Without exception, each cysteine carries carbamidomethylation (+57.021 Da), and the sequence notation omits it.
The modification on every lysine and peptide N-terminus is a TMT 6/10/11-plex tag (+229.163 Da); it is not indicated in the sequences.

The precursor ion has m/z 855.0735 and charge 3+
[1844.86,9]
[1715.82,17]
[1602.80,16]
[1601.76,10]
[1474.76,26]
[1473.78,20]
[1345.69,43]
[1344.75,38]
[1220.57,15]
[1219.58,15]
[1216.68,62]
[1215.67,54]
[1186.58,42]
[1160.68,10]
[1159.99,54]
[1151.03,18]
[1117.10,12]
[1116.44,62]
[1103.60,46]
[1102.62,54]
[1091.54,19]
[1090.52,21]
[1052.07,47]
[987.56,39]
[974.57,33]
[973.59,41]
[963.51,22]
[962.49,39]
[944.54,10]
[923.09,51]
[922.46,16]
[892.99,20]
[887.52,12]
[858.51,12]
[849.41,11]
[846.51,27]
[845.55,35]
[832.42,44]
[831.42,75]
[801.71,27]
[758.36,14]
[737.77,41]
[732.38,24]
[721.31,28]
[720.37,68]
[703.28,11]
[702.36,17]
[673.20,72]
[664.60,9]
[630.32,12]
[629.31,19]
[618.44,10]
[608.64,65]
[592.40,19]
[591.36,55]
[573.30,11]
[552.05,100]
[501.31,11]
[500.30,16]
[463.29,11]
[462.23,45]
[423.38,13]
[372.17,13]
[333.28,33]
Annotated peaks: 333.28 is y3; 423.38 is b5^2; 462.23 is y4; 463.29 is y4 13C; 552.05 is b7^2; 573.30 is y5-H2O; 591.36 is y5; 592.40 is y5 13C; 618.44 is b3; 673.20 is b9^2; 702.36 is y6-H2O; 720.37 is y6; 721.31 is y6 13C; 732.38 is b4; 737.77 is b10^2; 801.71 is b11^2; 831.42 is y7-H2O; 832.42 is y7-H2O 13C; 845.55 is b5; 849.41 is y7; 922.46 is b13^2; 944.54 is y8-H2O; 962.49 is y8; 963.51 is y8 13C; 973.59 is b6 or y16^2; 1090.52 is y9; 1102.62 is b7; 1103.60 is b7 13C; 1116.44 is b16^2; 1159.99 is b17^2; 1215.67 is b8; 1219.58 is y10; 1344.75 is b9; 1473.78 is b10; 1601.76 is b11
What it could be:
1. MQQ(deam)NIQELEEQLEEEESAR: 35%
2. MQ(deam)QNIQELEEQLEEEESAR: 35%
3. MQQN(deam)IQELEEQLEEEESAR: 30%

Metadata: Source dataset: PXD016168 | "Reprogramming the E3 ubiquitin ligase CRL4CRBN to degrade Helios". The sample was taken from Homo sapiens. Sample conditions: run type: fraction series; strain: Jurkat; material: cells; health: T-cell acute lymphoblastic leukemia cell line; time: 4 hours; tmt channels: vehicle (DMSO) x3, ALV1 1 µM, ALV2 1 µM; fraction: 23. Peptides were produced with trypsin as the protease. Instrument and fragmentation method: Orbitrap Fusion Lumos, CID. Fragment m/z values are accurate only to about 0.5.